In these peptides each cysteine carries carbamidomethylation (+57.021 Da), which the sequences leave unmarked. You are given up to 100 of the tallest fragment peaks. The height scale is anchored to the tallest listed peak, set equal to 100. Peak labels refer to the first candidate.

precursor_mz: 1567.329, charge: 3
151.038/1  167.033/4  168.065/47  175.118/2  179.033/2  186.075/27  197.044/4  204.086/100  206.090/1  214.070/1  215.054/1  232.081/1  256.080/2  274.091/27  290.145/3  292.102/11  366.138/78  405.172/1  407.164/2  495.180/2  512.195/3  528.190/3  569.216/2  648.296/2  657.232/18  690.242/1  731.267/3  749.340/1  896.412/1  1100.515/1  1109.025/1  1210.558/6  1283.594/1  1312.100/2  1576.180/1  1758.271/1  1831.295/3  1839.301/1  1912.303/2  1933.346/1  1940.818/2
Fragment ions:
| m/z | ion |
|---|---|
| 175.12 | y1 +R |
| 290.15 | y2 +D |
| 405.17 | y3 +D |
| 648.30 | y6 +GSV |
| 749.34 | y7 +T |
| 896.41 | y8 +F |
| 168.07 | ox HexNAc-2H2O |
| 186.08 | ox HexNAc-H2O |
| 204.09 | ox HexNAc |
| 366.14 | ox HexHexNAc |
| 512.20 | ox HexHexNAcFuc |
| 528.19 | ox Hex2HexNAc |
| 1109.03 | Y0²⁺ |
| 1210.56 | Y1²⁺ |
| 1283.59 | Y1+Fuc²⁺ |
| 1312.10 | Y2²⁺ |
ID: SLGSGGSVSQLFSNFTGSVDDR plus an N-glycan near 2483 Da; its composition is open (90%)

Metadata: Enzyme: trypsin. Acquired with HCD fragmentation.